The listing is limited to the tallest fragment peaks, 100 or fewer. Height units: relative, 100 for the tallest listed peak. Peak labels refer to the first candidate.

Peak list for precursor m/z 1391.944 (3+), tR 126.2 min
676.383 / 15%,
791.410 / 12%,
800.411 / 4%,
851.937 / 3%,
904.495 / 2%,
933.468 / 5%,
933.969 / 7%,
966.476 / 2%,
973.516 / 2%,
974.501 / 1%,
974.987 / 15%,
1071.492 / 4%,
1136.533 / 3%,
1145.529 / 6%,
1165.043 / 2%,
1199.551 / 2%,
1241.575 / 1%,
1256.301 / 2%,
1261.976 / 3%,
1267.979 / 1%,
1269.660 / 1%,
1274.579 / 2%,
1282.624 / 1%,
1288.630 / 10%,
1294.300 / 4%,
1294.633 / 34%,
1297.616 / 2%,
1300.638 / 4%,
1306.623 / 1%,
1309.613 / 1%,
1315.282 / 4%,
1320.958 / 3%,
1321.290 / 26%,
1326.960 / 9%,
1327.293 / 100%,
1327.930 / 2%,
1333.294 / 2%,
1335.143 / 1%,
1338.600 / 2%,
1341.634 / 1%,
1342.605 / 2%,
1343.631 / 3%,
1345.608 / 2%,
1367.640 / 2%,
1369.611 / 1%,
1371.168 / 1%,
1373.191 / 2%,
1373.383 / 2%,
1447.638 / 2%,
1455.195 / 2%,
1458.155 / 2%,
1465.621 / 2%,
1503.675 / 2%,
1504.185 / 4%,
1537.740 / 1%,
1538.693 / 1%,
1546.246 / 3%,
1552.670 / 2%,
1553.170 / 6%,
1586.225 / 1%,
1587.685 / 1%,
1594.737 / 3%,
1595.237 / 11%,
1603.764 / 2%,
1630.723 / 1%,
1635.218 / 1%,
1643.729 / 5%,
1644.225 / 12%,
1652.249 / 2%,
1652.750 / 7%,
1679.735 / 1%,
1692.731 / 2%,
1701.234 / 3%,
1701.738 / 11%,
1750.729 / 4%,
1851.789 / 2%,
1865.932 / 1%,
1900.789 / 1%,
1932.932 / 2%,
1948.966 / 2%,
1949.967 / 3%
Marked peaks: y4 676.383; b5 800.411; b8 1145.529; b9 1274.579; b10 1345.608; b11++ 851.937; b12 1865.932; b12++ 933.468; b15++ 1136.533; b16++ 1165.043; b22++ 1552.670; b13-H3PO4 1948.966; b13-H3PO4++ 974.987; b17-H3PO4++ 1199.551; b19-H3PO4++ 1306.623; b22-H3PO4++ 1503.675; b24-H3PO4++ 1643.729; b12++ 13C 933.969; b22-H3PO4++ 13C 1504.185; b22++ 13C 1553.170; b24-H3PO4++ 13C 1644.225; b13-H3PO4 13C 1949.967
Best match: [TMT6plex]-INNNDETDEAK[TMT6plex]YT[Phospho]PQGS[Phospho]TIS[Phospho]NIS[Phospho]INGNEK[TMT6plex]
Reliability: weak, 60%
Runners-up: [TMT6plex]-INNNDETDEAK[TMT6plex]YT[Phospho]PQGS[Phospho]T[Phospho]ISNIS[Phospho]INGNEK[TMT6plex] (very weak, 20%); [TMT6plex]-INNNDETDEAK[TMT6plex]YT[Phospho]PQGST[Phospho]IS[Phospho]NIS[Phospho]INGNEK[TMT6plex] (very weak, 10%)
Localization is not certain.
From protein: Uncharacterized protein (PF3D7_1221900, Q8I5J4)
Location: 457-485
Organism: Plasmodium falciparum
Observed mass: 4172.810 Da

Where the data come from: Source organism: Plasmodium falciparum 3D7. Saponin-lysed schizont pellets, urea lysis, LysC/trypsin digestion, TMT10plex labelling and pooling, SMOAC (TiO2 then Fe-NTA) phosphopeptide enrichment, basic reversed-phase fractionation; Orbitrap Eclipse with HCD MS2 or SPS-MS3 acquisition. Sample details: strain: 3D7 DiCre PP7-HA:loxP; material: schizonts (saponin-lysed parasite pellet); medium: RPMI 1640 with Albumax II in human erythrocytes; extract: SMOAC phosphopeptide enrichment, basic reversed-phase fractionation; tmt channels: vehicle (DMSO) vs rapamycin-induced PP7 disruption, 5 each; fraction: fraction 4. The enzyme used for digestion was trypsin. Measured on Orbitrap Eclipse (CID).